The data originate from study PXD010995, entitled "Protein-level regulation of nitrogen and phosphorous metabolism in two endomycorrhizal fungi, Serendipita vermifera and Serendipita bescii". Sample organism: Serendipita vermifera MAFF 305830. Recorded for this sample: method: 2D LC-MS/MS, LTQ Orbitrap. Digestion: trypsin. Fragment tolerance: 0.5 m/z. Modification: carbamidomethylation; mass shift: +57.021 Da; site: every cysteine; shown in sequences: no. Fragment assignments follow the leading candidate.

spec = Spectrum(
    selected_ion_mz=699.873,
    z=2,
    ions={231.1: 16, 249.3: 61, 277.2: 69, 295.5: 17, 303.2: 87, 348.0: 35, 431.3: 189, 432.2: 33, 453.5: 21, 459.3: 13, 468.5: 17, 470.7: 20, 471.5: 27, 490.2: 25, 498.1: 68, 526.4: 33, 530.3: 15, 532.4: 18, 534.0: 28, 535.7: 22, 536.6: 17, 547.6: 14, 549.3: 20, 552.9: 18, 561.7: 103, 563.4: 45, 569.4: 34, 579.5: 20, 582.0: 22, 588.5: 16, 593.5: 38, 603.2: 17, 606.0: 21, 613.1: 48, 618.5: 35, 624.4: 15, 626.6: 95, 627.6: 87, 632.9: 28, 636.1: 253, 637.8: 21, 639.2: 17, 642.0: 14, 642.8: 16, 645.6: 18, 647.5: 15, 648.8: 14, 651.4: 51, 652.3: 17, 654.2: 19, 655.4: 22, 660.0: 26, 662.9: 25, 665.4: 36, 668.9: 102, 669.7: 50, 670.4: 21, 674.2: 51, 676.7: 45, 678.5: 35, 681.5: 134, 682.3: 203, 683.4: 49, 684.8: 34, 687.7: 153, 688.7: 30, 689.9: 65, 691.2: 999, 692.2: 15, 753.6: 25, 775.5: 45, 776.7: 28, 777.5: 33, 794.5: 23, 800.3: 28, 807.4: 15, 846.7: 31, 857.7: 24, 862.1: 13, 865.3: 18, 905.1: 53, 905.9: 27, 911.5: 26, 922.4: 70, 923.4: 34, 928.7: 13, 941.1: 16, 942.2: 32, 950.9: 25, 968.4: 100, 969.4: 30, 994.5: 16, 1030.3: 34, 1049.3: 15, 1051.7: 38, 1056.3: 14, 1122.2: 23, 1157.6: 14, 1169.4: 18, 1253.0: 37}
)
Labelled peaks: 249.3 is a2, 277.2 is b2, 303.2 is y2, 431.3 is y3, 432.2 is y3 13C, 526.4 is y9++, 561.7 is y10++, 691.2 is prec-H2O++, 775.5 is y7, 776.7 is y7 13C, 968.4 is b9, 969.4 is b9 13C, 1051.7 is y9
Candidate peptides:
  YLAEFATGDKRK - 0.99
Modifications: none
Monoisotopic mass: 1397.7303 Da
Matched intensity: 36%
Backbone bonds with an ion: 5 of 11
Species: Serendipita vermifera
Observed mass: 1397.731 Da
Residues whose order the peaks leave open: Y1-L2, E4-F5, A6-D9, R11-K12